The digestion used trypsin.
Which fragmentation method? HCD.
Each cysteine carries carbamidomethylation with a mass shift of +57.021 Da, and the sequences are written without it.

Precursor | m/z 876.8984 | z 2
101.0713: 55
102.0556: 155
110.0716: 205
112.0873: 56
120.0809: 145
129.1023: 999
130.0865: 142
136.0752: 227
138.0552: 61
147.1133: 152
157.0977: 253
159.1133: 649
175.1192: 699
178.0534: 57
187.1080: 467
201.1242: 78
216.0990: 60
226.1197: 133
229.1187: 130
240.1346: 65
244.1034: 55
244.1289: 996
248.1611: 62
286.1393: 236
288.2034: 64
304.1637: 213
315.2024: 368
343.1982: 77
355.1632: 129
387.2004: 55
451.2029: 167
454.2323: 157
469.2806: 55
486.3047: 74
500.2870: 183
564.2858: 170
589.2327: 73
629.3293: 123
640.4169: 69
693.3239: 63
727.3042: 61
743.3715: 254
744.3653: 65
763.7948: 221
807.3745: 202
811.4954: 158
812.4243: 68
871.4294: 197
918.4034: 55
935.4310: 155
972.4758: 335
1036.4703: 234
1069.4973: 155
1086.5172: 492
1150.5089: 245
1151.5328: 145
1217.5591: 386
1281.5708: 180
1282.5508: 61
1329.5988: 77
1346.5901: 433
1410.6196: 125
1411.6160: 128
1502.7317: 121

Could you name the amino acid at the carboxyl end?
R = arginine.

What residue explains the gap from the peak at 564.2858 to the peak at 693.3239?
Peak-to-peak difference 129.0381; matches glutamate (E), residue mass 129.0426.

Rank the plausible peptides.
SVGVEMNTQNELM[+15.9949]ER
Probability: 0.99

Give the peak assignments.
101.0713 -> imm(Q), 102.0556 -> imm(E), 112.0873 -> imm(R-17), 159.1133 -> a2, 175.1192 -> y1, 187.1080 -> b2, 226.1197 -> b3-18, 244.1289 -> b3, 286.1393 -> internal-GVE, 304.1637 -> y2, 315.2024 -> a4, 343.1982 -> b4, 387.2004 -> y3-64, 451.2029 -> y3, 454.2323 -> b5-18, 500.2870 -> y4-64, 564.2858 -> y4, 629.3293 -> y5-64, 693.3239 -> y5, 743.3715 -> y6-64, 807.3745 -> y6, 871.4294 -> y7-64, 918.4034 -> y7-17, 935.4310 -> y7, 972.4758 -> y8-64, 1036.4703 -> y8, 1086.5172 -> y9-64, 1150.5089 -> y9, 1217.5591 -> y10-64, 1281.5708 -> y10, 1410.6196 -> y11, 1411.6160 -> y11 iso1

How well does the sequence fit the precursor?
Theoretical m/z = 876.8982, thus error = +0.2 ppm.